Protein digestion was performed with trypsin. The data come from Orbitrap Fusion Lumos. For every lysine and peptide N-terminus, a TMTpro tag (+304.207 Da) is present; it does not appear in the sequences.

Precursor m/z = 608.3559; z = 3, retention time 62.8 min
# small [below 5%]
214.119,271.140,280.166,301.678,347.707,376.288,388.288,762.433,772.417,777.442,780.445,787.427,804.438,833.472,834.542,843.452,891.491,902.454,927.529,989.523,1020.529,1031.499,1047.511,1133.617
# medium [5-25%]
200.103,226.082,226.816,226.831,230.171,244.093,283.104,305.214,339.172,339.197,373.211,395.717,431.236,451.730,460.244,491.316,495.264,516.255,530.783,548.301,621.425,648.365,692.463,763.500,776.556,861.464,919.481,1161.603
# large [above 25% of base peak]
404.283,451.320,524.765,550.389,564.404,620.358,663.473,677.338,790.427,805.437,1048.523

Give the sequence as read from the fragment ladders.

Converting the precursor at m/z 608.3559 (3+) to neutral mass gives 1822.046 Da.

The y ladder begins at 19.018 (water plus a proton) and is read from the C-terminus:
y1 451.320: +432.302 = K(+304.21)
y2 550.389: +99.069 = V
y3 621.425: +71.036 = A
y4 692.463: +71.038 = A
y5 763.500: +71.037 = A
y6 834.542: +71.042 = A
Delta mass, final y ion to intact peptide (MH+): 988.51 = a stretch that the mass alone does not identify

b series from the N-terminal end, starting value H+ (1.007):
b2 548.301: +547.294 = a gap consistent with D + Q, or E + N, or G + W, after taking off the terminal +304.21
b3 677.338: +129.037 = E
b4 790.427: +113.089 = L/I
b5 861.464: +71.037 = A
b6 989.523: +128.059 = Q

These steps get as far as (547.294 Da)ELAQAAAAVK, leaving the gaps open. Leu and Ile weigh the same, so both are written L.

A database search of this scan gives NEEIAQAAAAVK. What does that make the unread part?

[+304.2071]-NE accounts for the 547.294 gap (calc. 547.293).
Calculated mass 1822.045 Da; observed 1822.046 Da.

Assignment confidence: 0.99
Fragment annotation:
214.119 internal AAA
271.140 internal AQA
305.214 tag ion
451.320 y1
548.301 b2
550.389 y2
621.425 y3
677.338 b3
692.463 y4
762.433 a4
763.500 y5
772.417 b4-18
790.427 b4
833.472 a5
834.542 y6
843.452 b5-18
861.464 b5
989.523 b6